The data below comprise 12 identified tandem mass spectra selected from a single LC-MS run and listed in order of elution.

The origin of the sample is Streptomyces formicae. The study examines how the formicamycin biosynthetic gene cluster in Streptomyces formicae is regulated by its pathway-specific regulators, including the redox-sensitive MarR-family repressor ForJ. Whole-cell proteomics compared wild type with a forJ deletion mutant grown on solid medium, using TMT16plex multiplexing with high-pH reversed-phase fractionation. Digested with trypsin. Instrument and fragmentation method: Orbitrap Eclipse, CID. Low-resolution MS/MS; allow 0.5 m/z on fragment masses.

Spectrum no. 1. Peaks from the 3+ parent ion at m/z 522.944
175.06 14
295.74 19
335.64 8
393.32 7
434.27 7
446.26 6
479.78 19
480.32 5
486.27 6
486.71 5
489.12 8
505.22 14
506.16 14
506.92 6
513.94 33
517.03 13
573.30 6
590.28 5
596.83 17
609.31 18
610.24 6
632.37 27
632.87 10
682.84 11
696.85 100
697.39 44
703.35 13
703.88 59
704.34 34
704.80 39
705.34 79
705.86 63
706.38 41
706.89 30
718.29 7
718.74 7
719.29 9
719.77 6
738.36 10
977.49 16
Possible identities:
* (+304.21)-ERPAAEYAAER: 99%
PTMs: a TMTpro tag on the N-terminus; Matched intensity: 35%; Backbone bonds with an ion: 8 of 10
Annotation:
y1: 175.06
y4: 446.26
y5: 609.31
y6: 738.36
y9: 977.49
y9++: 489.12
b1: 434.27
b2: 590.28
b2++: 295.74
b6++: 479.78
b8++: 596.83
b9++: 632.37
b10++: 696.85
b2-NH3: 573.30
parent-H2O+++: 517.03
y5 isotope: 610.24

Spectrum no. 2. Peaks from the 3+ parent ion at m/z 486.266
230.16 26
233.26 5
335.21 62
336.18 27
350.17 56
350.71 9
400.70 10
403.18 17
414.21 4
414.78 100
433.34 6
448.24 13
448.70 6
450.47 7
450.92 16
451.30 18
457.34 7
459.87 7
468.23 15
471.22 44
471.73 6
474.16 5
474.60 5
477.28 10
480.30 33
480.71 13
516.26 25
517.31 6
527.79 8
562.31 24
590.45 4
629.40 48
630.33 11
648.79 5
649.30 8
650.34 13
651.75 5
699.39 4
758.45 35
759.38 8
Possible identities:
* (+304.21)-QEHELINNR: 99%
PTMs: a TMTpro tag on the N-terminus; Matched intensity: 60%; Backbone bonds with an ion: 6 of 8
Annotation:
y3: 403.18
y4: 516.26
y5: 629.40
y6: 758.45
y7++: 448.24
b1: 433.34
b2: 562.31
b3: 699.39
b3++: 350.17
b4++: 414.78
b5++: 471.22
b6++: 527.79
parent-H2O+++: 480.30
y4 isotope: 517.31
y5 isotope: 630.33
y6 isotope: 759.38

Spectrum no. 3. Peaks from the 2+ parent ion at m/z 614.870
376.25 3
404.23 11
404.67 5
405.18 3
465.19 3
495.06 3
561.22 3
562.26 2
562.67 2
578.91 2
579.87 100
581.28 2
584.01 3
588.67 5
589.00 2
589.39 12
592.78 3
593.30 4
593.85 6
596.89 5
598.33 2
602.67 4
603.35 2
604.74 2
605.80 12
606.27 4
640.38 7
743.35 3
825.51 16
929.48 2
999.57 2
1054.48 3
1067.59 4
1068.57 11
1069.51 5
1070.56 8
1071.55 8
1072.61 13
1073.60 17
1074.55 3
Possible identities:
* (+304.21)-VGGAPGPITR: 90%
PTMs: a TMTpro tag on the N-terminus; Matched intensity: 21%; Backbone bonds with an ion: 3 of 9
Annotation:
y6: 640.38
y9: 825.51
b1: 404.23
b4: 589.39
b6: 743.35
a1: 376.25
parent-H2O++: 605.80

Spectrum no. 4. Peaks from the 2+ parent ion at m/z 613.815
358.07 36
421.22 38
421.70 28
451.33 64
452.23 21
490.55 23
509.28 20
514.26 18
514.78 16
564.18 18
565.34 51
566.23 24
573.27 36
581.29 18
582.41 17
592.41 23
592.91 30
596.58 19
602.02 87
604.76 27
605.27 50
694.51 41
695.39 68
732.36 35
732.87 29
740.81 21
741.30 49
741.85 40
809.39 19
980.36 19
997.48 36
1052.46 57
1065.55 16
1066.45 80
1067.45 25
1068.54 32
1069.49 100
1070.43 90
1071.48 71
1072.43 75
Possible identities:
* (+304.21)-GFWNNER: 90%
PTMs: a TMTpro tag on the N-terminus; Matched intensity: 13%; Backbone bonds with an ion: 4 of 6
Annotation:
b2: 509.28
b3: 695.39
b4: 809.39
b6: 1052.46
y4-H2O: 514.26
parent-H2O++: 604.76

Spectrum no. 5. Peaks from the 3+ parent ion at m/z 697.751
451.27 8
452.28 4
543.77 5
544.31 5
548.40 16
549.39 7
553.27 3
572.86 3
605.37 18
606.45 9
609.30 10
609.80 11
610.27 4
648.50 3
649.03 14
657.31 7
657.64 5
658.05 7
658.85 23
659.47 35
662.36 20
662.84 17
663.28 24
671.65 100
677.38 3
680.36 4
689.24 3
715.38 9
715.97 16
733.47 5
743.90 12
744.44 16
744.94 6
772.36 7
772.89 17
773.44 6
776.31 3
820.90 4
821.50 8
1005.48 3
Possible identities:
* (+304.21)-AAGATGAAASALVLGGPK(+304.21): 90%
PTMs: a TMTpro tag on the N-terminus and a TMTpro tag on K18; Matched intensity: 34%; Backbone bonds with an ion: 7 of 17
Annotation:
y1: 451.27
y2: 548.40
y3: 605.37
y4: 662.36
b6: 733.47
b12++: 609.80
b13++: 658.85
b15++: 743.90
b16++: 772.89
b17++: 820.90
b11-H2O++: 543.77
b6-H2O or b14++: 715.38
y2 isotope: 549.39
y3 isotope: 606.45

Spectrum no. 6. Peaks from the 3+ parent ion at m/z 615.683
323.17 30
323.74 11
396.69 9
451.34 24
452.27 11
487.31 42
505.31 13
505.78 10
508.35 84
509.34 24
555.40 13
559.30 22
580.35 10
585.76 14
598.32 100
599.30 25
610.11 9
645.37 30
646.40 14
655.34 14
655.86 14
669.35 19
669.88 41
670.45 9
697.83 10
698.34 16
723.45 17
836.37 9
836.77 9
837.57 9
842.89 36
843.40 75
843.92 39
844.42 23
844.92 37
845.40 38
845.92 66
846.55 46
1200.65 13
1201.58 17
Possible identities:
* (+304.21)-FISALGC(+57.02)FHGK(+304.21): 99%
PTMs: a TMTpro tag on the N-terminus, carbamidomethylation on C7 and a TMTpro tag on K11; Matched intensity: 29%; Backbone bonds with an ion: 6 of 10
Annotation:
y1: 451.34
y2: 508.35
y3: 645.37
y3++: 323.17
y4++: 396.69
y6++: 505.31
b4: 723.45
b5: 836.37
b8: 1200.65
b9++: 669.35
b10++: 698.34
y2 isotope: 509.34
y3 isotope: 646.40

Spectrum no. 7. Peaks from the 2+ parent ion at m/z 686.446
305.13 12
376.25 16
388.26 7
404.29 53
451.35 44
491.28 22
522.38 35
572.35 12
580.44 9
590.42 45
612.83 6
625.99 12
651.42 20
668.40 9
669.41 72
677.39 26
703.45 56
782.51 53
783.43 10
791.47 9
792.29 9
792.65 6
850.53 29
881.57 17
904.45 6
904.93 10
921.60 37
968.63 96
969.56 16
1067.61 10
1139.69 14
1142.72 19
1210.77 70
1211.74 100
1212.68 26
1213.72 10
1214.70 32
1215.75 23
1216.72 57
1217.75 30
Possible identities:
* (+304.21)-VSVIFAK(+304.21): 99%
PTMs: a TMTpro tag on the N-terminus and a TMTpro tag on K7; Matched intensity: 58%; Backbone bonds with an ion: 6 of 6
Annotation:
y1: 451.35
y2: 522.38
y3: 669.41
y4: 782.51
y5: 881.57
y6: 968.63
b1: 404.29
b2: 491.28
b3: 590.42
b4: 703.45
b5: 850.53
b6: 921.60
y3-H2O: 651.42
b3-H2O: 572.35
b6-NH3: 904.45
a1: 376.25
parent-H2O++: 677.39
y4 isotope: 783.43
y6 isotope: 969.56

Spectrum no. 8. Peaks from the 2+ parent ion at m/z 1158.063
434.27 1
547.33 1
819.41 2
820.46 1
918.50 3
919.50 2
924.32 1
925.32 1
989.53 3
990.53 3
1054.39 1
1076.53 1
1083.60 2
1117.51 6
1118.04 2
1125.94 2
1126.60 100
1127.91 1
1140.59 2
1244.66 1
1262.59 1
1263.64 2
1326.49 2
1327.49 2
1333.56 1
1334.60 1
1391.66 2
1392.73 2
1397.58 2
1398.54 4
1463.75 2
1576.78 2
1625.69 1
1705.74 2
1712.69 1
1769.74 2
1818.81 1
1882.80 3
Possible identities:
* (+304.21)-ELGSQVASSVEALM(+15.99)EC(+57.02)ER: 90%
PTMs: a TMTpro tag on the N-terminus, oxidation on M14 and carbamidomethylation on C16; Matched intensity: 10%; Backbone bonds with an ion: 7 of 17
Annotation:
y7: 924.32
b1: 434.27
b2: 547.33
b5: 819.41
b6: 918.50
b7: 989.53
b8: 1076.53
b11: 1391.66
b10-H2O: 1244.66
b5 isotope: 820.46

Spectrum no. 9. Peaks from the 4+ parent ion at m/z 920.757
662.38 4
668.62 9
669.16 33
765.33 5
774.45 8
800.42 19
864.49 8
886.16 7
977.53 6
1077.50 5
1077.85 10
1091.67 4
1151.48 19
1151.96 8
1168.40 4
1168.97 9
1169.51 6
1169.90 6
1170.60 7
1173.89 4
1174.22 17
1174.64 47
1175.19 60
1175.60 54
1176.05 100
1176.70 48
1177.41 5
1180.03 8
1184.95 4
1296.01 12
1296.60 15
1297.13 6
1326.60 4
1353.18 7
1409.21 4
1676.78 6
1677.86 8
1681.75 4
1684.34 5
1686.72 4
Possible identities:
* (+304.21)-SC(+57.02)NVVLIGNQTADRPWIEYEFK(+304.21)K(+304.21): 90%
PTMs: a TMTpro tag on the N-terminus, carbamidomethylation on C2, a TMTpro tag on K22 and a TMTpro tag on K23; Matched intensity: 10%; Backbone bonds with an ion: 6 of 22
Annotation:
y16++: 1296.01
b4: 765.33
b5: 864.49
b6: 977.53
b13: 1676.78
b18++: 1180.03
b18-H2O++: 1170.60
b13 isotope: 1677.86

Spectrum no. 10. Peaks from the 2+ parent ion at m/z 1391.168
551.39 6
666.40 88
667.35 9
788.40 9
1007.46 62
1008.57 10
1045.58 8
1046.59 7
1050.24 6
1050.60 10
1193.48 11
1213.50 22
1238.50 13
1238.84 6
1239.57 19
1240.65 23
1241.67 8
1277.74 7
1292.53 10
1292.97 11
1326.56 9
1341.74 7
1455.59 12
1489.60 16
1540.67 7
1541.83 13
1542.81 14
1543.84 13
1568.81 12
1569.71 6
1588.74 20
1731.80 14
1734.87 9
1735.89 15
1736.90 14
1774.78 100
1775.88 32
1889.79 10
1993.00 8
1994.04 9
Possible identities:
* (+304.21)-FVDPEDGEVYLYTQYEPADAR: 90%
PTMs: a TMTpro tag on the N-terminus; Matched intensity: 68%; Backbone bonds with an ion: 9 of 20
Annotation:
y9: 1050.60
y10: 1213.50
y11: 1326.56
y12: 1489.60
y13: 1588.74
y15: 1774.78
y16: 1889.79
b2: 551.39
b3: 666.40
b6: 1007.46
b8: 1193.48
b9: 1292.53
b10: 1455.59
b11: 1568.81
b12: 1731.80
a11: 1540.67
b3 isotope: 667.35
b6 isotope: 1008.57
b11 isotope: 1569.71
y15 isotope: 1775.88

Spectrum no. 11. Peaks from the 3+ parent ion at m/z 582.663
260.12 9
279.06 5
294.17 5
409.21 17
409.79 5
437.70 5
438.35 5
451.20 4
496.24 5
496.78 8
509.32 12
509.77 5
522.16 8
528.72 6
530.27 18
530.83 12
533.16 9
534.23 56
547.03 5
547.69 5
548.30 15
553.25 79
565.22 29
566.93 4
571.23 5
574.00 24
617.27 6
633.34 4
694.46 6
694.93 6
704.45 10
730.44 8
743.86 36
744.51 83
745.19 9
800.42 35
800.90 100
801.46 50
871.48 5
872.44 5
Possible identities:
* (+304.21)-ISQAIGNAVNDVIGA: 90%
PTMs: a TMTpro tag on the N-terminus; Matched intensity: 28%; Backbone bonds with an ion: 7 of 14
Annotation:
y3: 260.12
b3: 633.34
b4: 704.45
b5++: 409.21
b8++: 530.27
b11++: 694.46
b12++: 743.86
b13++: 800.90

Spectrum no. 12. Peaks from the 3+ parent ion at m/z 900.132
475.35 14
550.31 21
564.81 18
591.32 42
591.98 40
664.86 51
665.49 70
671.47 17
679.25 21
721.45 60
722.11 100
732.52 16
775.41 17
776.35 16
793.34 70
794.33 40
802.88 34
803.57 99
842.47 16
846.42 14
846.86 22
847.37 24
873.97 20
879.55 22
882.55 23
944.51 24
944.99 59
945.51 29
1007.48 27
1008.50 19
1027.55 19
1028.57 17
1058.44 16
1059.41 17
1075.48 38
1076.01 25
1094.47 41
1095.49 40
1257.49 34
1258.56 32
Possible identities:
* (+304.21)-VAPVGEGLTAELYSTLNEM(+15.99)LDR: 90%
PTMs: a TMTpro tag on the N-terminus and oxidation on M19; Matched intensity: 45%; Backbone bonds with an ion: 10 of 21
Annotation:
y4: 550.31
y5: 679.25
y6: 793.34
y8: 1007.48
y9: 1094.47
y10: 1257.49
b2: 475.35
b4: 671.47
b8: 1027.55
b11++: 664.86
b12++: 721.45
b13++: 802.88
b14++: 846.86
b18++: 1075.48
y6-H2O: 775.41
b16-H2O++: 944.51
y6 isotope: 794.33
y8 isotope: 1008.50
y10 isotope: 1258.56